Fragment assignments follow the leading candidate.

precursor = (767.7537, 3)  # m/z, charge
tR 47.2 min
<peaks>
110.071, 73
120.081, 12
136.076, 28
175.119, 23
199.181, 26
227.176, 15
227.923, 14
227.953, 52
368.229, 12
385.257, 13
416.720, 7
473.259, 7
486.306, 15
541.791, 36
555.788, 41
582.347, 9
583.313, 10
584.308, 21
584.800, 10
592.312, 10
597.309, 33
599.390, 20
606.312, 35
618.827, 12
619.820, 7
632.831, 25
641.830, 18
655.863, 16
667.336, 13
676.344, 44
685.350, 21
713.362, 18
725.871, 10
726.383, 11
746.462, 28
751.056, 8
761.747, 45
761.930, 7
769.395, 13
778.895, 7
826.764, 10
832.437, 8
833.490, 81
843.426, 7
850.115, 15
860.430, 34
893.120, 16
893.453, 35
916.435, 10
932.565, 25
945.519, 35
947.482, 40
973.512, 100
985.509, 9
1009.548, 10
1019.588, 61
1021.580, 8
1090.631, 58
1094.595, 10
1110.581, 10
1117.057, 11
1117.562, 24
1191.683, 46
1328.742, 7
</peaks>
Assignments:
| m/z | ion |
|---|---|
| 175.119 | y1 +R |
| 385.257 | y3 +PL |
| 486.306 | y4 +T |
| 599.390 | y5 +L |
| 746.462 | y6 +F |
| 833.490 | y7 +S |
| 932.565 | y8 +V |
| 1019.588 | y9 +S |
| 1090.631 | y10 +A |
| 1191.683 | y11 +T |
| 1328.742 | y12 +H |
| 1094.595 | y20^2 |
| 713.362 | b7 |
| 860.430 | b8 +F |
| 973.512 | b9 +I |
| 1110.581 | b10 +H |
| 555.788 | b10^2 |
| 606.312 | b11^2 +T |
| 641.830 | b12^2 +A |
| 685.350 | b13^2 +S |
| 368.229 | y3-NH3 |
| 655.863 | y12-H2O^2 |
| 597.309 | b11-H2O^2 |
| 632.831 | b12-H2O^2 |
| 676.344 | b13-H2O^2 |
| 725.871 | b14-H2O^2 |
| 769.395 | b15-H2O^2 |
| 843.426 | b16-NH3^2 |
| 832.437 | a8 |
| 945.519 | a9 |
| 761.747 | parent-H2O^3 |
| 110.071 | immonium H |
| 120.081 | immonium F |
Shortlist:
1. LGAAERDFIHTASVSFLTPLR (confidence 0.99)
Modified residues: none; Elemental formula: C104H165N29O30; Calculated monoisotopic mass: 2300.2277 Da; Precursor error: +5.0 ppm; Intensity explained: 67%

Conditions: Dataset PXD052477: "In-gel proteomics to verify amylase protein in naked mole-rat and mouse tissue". The study's record names Mus musculus and Heterocephalus glaber. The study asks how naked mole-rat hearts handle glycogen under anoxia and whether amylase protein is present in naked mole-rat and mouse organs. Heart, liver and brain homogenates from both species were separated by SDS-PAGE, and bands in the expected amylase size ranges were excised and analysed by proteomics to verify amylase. Sample conditions: extract: in-gel tryptic digest. Enzyme: trypsin. MS instrument: Orbitrap Exploris 480 | fragmentation: HCD.